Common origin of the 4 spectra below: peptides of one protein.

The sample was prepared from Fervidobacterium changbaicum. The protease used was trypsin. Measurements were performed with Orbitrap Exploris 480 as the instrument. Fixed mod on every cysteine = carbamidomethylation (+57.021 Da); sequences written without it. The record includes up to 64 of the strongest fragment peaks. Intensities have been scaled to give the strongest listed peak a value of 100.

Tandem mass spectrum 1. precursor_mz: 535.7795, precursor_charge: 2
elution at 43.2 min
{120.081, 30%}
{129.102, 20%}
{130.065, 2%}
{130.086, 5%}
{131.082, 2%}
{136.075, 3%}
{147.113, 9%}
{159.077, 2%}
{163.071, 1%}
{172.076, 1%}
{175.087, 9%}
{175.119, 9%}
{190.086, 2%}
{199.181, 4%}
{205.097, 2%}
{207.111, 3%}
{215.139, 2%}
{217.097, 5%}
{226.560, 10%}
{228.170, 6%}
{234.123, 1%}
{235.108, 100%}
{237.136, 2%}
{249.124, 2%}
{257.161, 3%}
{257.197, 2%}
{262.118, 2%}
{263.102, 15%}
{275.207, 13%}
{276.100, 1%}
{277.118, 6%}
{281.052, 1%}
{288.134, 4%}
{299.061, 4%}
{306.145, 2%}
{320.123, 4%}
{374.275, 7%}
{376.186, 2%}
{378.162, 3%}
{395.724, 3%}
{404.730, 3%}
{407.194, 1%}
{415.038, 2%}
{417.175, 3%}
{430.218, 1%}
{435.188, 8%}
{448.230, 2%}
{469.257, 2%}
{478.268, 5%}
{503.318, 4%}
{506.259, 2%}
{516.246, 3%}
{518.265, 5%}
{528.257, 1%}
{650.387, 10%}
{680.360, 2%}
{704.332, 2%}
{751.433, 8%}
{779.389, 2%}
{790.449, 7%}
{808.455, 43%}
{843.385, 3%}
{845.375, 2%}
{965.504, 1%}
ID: DFGTFEVKK - confident
Annotation:
147.11: y1
275.21: y2
374.28: y3
503.32: y4
650.39: y5
751.43: y6
808.46: y7
404.73: y7^2+
478.27: y8^2+
263.10: b2
320.12: b3
129.10: y1-H2O
130.09: y1-NH3
257.20: y2-H2O
790.45: y7-H2O
395.72: y7-H2O^2+
469.26: y8-H2O^2+
235.11: a2
131.08: int(GT-CO)
159.08: int(GT)
205.10: int(FG)
228.17: int(VK)
249.12: int(TF)
277.12: int(FE)
288.13: int(FGT-H2O)
306.15: int(FGT)
376.19: int(FEV)
435.19: int(GTFE)
120.08: imm(F)

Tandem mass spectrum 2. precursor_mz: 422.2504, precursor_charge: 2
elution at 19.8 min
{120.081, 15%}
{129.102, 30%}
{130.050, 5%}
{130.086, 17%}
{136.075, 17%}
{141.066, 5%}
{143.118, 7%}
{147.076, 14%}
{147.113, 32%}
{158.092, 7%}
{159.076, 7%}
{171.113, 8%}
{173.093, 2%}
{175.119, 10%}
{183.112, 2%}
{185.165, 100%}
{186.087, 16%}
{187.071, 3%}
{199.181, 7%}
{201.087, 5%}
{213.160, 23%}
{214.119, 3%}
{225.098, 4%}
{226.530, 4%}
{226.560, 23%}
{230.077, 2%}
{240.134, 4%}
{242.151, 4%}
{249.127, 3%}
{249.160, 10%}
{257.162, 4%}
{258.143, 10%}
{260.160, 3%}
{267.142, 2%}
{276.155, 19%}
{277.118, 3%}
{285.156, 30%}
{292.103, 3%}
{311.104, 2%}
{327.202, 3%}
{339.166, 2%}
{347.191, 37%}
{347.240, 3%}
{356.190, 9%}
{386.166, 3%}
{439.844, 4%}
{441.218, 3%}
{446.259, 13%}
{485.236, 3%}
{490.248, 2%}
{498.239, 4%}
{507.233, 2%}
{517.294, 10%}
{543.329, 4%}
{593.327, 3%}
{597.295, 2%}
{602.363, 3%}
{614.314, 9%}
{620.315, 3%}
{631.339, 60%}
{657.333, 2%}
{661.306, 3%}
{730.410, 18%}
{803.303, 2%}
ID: LVNAVAEK - confident
Annotation:
147.11: y1
276.16: y2
347.19: y3
446.26: y4
517.29: y5
631.34: y6
730.41: y7
213.16: b2
327.20: b3
129.10: y1-H2O
130.09: y1-NH3
258.14: y2-H2O
614.31: y6-NH3
185.17: a2
143.12: int(AV-CO)
158.09: int(NA-CO)
171.11: int(AV)
173.09: int(AE-CO)
186.09: int(NA)
201.09: int(AE)
214.12: int(VN)
242.15: int(AVA)
285.16: int(VNA)
356.19: int(NAVA)

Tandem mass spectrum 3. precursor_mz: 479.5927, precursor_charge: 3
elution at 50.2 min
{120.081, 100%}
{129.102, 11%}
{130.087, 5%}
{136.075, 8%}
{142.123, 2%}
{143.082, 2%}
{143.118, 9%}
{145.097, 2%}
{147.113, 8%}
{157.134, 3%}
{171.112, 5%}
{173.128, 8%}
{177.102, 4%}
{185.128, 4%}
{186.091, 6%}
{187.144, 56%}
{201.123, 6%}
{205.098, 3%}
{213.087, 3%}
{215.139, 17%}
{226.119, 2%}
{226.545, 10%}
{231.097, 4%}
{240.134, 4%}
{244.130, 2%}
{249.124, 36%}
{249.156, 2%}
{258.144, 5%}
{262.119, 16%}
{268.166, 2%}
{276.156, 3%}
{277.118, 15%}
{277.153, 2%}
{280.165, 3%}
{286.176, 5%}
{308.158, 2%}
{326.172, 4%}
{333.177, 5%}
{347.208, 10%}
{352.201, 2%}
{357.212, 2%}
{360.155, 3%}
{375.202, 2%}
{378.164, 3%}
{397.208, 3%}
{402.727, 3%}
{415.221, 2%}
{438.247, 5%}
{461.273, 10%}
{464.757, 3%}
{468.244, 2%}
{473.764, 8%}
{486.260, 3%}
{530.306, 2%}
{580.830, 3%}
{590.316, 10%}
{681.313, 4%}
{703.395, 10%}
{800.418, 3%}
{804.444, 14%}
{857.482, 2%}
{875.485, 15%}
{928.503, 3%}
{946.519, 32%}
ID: FETIAATLEKGEK - confident
Annotation:
147.11: y1
276.16: y2
333.18: y3
461.27: y4
590.32: y5
703.40: y6
352.20: y6^2+
804.44: y7
402.73: y7^2+
875.49: y8
438.25: y8^2+
946.52: y9
473.76: y9^2+
530.31: y10^2+
580.83: y11^2+
277.12: b2
378.16: b3
129.10: y1-H2O
130.09: y1-NH3
258.14: y2-H2O
928.50: y9-H2O
464.76: y9-H2O^2+
360.16: b3-H2O
249.12: a2
143.08: int(AA)
157.13: int(IA-CO)
185.13: int(IA)
187.14: int(TI-CO)
213.09: int(ET-H2O)
215.14: int(TI)
226.12: int(AAT-H2O)
231.10: int(ET)
244.13: int(AAT)
268.17: int(TIA-H2O)
286.18: int(TIA)
357.21: int(TIAA)
415.22: int(ETIA)
120.08: imm(F)

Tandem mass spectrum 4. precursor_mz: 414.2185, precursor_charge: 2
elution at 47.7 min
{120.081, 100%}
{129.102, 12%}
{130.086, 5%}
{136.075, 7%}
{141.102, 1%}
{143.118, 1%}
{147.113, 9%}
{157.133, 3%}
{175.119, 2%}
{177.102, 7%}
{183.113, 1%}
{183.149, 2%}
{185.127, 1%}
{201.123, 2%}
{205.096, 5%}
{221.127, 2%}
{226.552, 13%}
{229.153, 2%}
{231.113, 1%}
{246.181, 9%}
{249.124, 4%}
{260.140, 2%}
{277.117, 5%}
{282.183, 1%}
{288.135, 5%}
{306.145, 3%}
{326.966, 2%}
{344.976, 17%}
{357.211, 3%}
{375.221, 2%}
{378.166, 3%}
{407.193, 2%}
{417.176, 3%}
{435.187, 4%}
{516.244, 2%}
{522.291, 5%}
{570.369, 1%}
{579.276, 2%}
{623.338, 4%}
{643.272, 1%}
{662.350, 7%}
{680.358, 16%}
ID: FGTFEVK - confident
Annotation:
147.11: y1
246.18: y2
375.22: y3
522.29: y4
623.34: y5
680.36: y6
205.10: b2
306.15: b3
129.10: y1-H2O
130.09: y1-NH3
229.15: y2-NH3
357.21: y3-H2O
662.35: y6-H2O
288.14: b3-H2O
177.10: a2
221.13: int(TF-CO)
231.11: int(TF-H2O)
249.12: int(TF)
277.12: int(FE)
378.17: int(TFE)
435.19: int(GTFE)
120.08: imm(F)

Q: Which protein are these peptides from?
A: HU family DNA-binding protein (CBS1_08035, A0ABX5QTF4).

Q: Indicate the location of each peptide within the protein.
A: LVNAVAEK (6-13), FETIAATLEKGEK (29-41), DFGTFEVKK (46-54), FGTFEVK (47-53).

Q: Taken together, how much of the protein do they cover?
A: The peptides include 30 of the 91 residues of the protein (33%).